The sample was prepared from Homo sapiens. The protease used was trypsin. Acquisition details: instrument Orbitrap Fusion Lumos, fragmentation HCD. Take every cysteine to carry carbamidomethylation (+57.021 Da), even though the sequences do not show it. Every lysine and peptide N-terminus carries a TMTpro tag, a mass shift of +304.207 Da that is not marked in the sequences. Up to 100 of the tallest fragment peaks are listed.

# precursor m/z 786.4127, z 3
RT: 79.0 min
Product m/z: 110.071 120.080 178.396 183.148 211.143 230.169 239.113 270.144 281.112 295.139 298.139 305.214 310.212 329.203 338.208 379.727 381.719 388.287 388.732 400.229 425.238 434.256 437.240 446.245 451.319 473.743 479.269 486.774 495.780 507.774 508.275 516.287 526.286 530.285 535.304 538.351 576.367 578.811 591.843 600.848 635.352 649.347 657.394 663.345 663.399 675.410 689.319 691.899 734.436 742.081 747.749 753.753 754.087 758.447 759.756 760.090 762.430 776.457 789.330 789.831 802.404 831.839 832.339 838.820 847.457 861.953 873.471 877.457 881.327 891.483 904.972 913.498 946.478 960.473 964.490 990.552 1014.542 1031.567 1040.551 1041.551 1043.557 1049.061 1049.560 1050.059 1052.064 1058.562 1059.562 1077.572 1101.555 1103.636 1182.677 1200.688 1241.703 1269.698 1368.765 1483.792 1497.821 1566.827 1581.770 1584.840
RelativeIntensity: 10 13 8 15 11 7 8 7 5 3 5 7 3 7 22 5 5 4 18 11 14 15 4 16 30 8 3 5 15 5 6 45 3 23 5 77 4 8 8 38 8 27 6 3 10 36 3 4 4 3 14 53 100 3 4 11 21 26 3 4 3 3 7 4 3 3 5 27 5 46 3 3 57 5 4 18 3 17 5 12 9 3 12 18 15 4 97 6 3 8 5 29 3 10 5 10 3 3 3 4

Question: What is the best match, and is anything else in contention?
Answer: ETNLDS(+79.97)LPLVDTHSK
Reliability: 0.99

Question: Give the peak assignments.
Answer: prec-H3PO4^3+i = 754.087, b7-H3PO4 = 1059.562, y2 = 538.351, b6-H3PO4 = 946.478, prec-H3PO4^3 = 753.753, y5 = 891.483, y8^2 = 600.848, y3 = 675.410, y1 = 451.319, y8 = 1200.688, b3 = 649.347, b5 = 877.457, y4 = 776.457, y3^2 = 338.208, b4 = 762.430, y6 = 990.552, y4^2 = 388.732, y5^2 = 446.245, y6^2 = 495.780, b1 = 434.256, int(LP-CO) = 183.148, int(PLVD) = 425.238, int(LP) = 211.143, imm. H = 110.071, b11-H3PO4 = 1483.792, b9-H3PO4 = 1269.698, y8-H2O^2 = 591.843, y7 = 1103.636, int(TH) = 239.113, tag ion = 305.214, y3-H2O^2 = 329.203, y9^2 = 657.394, b10-H3PO4 = 1368.765, y8-H2O = 1182.677, y5-H2O = 873.471, y4-H2O^2 = 379.727, b2 = 535.304, y6-H2O^2 = 486.774, b12-H3PO4 = 1584.840, y5-H2O^2 = 437.240, a4 = 734.436, y10-H3PO4^2 = 691.899, int(PLVDT) = 526.286, int(PLV) = 310.212, int(PLVDTH) = 663.345, y11-H3PO4 = 1497.821, y14-H3PO4^2 = 913.498, b14-H3PO4^2 = 904.972, b11 = 1581.770, y4-H2O = 758.447

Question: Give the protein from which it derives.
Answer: Vimentin (VIM, P08670), residues 425 to 439.

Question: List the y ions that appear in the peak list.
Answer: y1, y2, y3, y4, y5, y6, y7, y8 and y9.

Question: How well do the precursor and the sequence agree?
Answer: The mass error is -0.4 ppm, as the calculated m/z is 786.4130.

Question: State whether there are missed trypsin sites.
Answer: None present.